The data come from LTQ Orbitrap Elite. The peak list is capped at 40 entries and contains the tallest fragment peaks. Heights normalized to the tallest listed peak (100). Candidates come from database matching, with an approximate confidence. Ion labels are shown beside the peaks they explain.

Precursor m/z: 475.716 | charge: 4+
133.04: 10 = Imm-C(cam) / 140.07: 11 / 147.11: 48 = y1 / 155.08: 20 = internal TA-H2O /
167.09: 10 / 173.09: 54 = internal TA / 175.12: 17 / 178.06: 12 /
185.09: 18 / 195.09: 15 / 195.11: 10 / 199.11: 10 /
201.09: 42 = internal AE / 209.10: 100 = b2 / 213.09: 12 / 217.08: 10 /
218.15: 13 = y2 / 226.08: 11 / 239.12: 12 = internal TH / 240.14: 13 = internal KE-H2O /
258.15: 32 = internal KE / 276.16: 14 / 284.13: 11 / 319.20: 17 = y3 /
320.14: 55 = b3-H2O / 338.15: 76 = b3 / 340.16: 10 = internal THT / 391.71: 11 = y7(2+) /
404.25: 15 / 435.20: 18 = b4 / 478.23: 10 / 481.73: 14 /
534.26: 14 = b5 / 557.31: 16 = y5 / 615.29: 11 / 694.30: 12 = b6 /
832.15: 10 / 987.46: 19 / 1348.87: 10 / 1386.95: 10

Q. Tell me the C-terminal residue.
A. K = lysine.

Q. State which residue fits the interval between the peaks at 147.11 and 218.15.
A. The peaks are 71.04 apart, matching alanine (A) with residue mass 71.04.

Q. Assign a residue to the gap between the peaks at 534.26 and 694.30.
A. It works out to 160.04, which fits cysteine (C) with carbamidomethylation (residue mass 160.03).

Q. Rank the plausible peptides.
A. {"HAEPVC[Carbamidomethyl]KES[Phospho]PQTHTAK": 0.99}

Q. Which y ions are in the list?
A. y1, y2, y3, y5 and y7.

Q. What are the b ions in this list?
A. b2, b3, b4, b5 and b6.